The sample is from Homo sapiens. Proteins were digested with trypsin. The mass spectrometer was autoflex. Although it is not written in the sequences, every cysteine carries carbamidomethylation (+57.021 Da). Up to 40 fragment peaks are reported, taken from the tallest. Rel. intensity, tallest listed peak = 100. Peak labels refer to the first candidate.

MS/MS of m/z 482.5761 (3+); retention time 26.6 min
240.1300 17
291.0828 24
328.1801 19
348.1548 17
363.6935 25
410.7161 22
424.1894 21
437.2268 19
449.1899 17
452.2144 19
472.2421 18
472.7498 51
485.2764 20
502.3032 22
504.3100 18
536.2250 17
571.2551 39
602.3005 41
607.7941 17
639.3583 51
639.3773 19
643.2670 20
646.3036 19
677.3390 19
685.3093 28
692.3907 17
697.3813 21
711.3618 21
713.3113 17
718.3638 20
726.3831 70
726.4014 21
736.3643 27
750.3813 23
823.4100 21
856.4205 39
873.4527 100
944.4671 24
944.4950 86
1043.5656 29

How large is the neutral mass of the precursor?
1444.706 Da; that is (m/z − 1.00728) times 3.

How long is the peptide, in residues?
Peptide length = 12 residues.

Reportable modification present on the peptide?
No.

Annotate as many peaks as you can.
502.3032,y4
639.3583,y5
726.3831,y6
363.6935,y6^2
873.4527,y7
437.2268,y7^2
944.4950,y8
472.7498,y8^2
1043.5656,y9
602.3005,y10^2
485.2764,y4-NH3
856.4205,y7-NH3

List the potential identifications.
LECVAFSHQNLK - 99%

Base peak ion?
Assignment for m/z 873.4527: y7, i.e. the last 7 residues (FSHQNLK), charge 1+.

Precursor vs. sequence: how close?
The m/z calculates to 482.5784, so the error is -4.7 ppm.

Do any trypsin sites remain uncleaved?
No, none.